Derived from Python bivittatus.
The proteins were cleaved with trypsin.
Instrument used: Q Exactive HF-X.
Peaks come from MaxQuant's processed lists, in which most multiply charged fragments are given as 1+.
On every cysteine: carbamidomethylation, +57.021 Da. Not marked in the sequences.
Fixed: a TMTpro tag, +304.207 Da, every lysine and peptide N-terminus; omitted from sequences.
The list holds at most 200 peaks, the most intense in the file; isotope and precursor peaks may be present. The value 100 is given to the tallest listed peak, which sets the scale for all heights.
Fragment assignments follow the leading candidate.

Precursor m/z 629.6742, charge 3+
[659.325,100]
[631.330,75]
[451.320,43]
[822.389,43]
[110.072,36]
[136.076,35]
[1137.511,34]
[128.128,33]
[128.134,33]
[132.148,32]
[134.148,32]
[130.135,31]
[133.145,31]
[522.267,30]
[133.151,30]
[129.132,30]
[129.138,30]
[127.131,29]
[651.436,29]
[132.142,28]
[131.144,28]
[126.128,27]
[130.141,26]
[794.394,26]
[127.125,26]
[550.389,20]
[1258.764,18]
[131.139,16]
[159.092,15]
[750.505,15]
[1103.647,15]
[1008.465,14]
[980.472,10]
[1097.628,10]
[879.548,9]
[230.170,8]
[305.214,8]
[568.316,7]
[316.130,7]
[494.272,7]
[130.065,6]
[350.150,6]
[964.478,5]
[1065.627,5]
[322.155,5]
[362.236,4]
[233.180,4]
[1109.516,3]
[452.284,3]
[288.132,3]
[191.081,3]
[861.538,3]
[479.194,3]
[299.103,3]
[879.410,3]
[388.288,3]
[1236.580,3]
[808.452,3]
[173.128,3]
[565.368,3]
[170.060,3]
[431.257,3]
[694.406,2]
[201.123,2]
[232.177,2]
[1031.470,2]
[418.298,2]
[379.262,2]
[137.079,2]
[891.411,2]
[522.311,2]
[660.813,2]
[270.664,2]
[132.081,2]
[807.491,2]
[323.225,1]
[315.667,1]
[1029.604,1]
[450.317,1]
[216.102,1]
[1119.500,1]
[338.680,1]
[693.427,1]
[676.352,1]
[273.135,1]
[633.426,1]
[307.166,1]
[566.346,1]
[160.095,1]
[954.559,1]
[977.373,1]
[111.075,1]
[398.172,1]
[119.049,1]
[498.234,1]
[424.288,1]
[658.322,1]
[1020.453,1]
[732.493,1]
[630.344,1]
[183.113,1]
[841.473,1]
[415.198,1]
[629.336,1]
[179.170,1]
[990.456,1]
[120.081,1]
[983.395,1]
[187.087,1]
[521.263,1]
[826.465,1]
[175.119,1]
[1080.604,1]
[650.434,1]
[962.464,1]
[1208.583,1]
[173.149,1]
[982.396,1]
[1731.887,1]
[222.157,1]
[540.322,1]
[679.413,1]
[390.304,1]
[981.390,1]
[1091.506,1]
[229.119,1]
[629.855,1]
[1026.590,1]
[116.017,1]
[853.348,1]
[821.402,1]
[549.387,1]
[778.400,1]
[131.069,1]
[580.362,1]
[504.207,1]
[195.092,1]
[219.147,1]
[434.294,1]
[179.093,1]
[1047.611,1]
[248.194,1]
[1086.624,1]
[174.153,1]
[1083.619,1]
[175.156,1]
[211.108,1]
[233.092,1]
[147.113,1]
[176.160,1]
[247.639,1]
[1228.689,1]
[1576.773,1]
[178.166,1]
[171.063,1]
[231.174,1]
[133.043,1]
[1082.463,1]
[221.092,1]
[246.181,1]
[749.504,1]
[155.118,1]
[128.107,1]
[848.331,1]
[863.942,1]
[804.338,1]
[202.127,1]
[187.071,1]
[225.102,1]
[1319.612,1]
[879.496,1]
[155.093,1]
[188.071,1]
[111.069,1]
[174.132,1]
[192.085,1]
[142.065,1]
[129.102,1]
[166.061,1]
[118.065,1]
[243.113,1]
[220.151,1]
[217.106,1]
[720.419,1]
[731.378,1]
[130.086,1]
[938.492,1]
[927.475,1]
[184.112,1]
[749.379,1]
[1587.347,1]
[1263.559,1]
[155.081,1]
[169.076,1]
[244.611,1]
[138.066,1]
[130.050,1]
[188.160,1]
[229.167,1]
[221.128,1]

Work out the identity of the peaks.
mz,ion
451.32,y1 +K
550.39,y2 +V
651.44,y3 +T
750.51,y4 +V
879.55,y5 +E
1065.63,y6 +W
1228.69,y7 +Y
362.24,b1 +G
522.27,b2 +C
659.33,b3 +H
822.39,b4 +Y
1008.47,b5 +W
1137.51,b6 +E
1236.58,b7 +V
434.29,y1-NH3
633.43,y3-H2O
732.49,y4-H2O
861.54,y5-H2O
1047.61,y6-H2O
990.46,b5-H2O
1119.50,b6-H2O
1319.61,b8-H2O
494.27,a2
631.33,a3
794.39,a4
980.47,a5
1109.52,a6
1208.58,a7
173.13,internal VT-CO
183.11,internal VT-H2O
201.12,internal VT
211.11,internal EV-H2O
229.12,internal EV
288.13,internal WE-CO
316.13,internal WE
322.16,internal YW-CO
350.15,internal YW
415.20,internal WEV
479.19,internal YWE
110.07,H immonium
133.04,C(cam) immonium
136.08,Y immonium
159.09,W immonium
305.21,tag ion
126.13,tag reporter
127.13,tag reporter
127.13,tag reporter
128.13,tag reporter
128.13,tag reporter
129.13,tag reporter
129.14,tag reporter
130.14,tag reporter
130.14,tag reporter
131.14,tag reporter
131.14,tag reporter
132.14,tag reporter
132.15,tag reporter
133.15,tag reporter
133.15,tag reporter
134.15,tag reporter
111.08,H immonium iso1
137.08,Y immonium iso1
160.10,W immonium iso1
174.13,internal VT-CO iso1
202.13,internal VT iso1

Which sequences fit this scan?
#1 GCHYWEVTVK (almost certain)

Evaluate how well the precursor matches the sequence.
Referenced to the computed m/z of 629.6741, the error is +0.1 ppm.

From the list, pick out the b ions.
b1, b2, b3, b4, b5, b6 and b7.

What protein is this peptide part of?
SPRY domain-containing protein 4 (SPRYD4, A0A9F2KWT1), residues 88 to 97.

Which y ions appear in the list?
y1, y2, y3, y4, y5, y6 and y7.